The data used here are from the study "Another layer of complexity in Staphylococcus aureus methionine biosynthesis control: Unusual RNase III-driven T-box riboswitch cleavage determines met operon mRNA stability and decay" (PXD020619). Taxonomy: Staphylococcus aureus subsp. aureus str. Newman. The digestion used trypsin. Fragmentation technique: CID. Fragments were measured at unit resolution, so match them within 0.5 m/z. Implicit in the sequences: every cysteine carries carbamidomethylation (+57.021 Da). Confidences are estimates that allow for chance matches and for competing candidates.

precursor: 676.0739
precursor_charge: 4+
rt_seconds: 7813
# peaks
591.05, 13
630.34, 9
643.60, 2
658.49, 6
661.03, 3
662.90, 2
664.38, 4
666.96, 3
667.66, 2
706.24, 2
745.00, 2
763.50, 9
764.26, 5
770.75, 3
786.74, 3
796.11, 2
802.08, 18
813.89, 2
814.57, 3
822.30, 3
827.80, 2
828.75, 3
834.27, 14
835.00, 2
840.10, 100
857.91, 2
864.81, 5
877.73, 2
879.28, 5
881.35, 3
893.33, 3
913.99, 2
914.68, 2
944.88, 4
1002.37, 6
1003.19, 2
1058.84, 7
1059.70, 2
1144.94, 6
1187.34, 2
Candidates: {"ALNDGDIDMNAFQHFAFLDQYKK": "near certain, 99%"}
Chemical formula: C122H177N31O37S; Theoretical neutral mass: 2700.2642 Da; Cleavages seen: 2 of 22; From protein: Lipoprotein (NWMN_0428, A0A0H3K722); Residues: 66-88; Taxon: Staphylococcus aureus; Residues whose order the peaks leave open: A1-L2, D4-K23
Fragment matches: 802.08 y(20)+++ | 840.10 y(21)+++ | 664.38 y(5)-NH3 | 630.34 b(12)-H2O++ or y(15)+++ | 763.50 y(19)+++ or b(14)-NH3++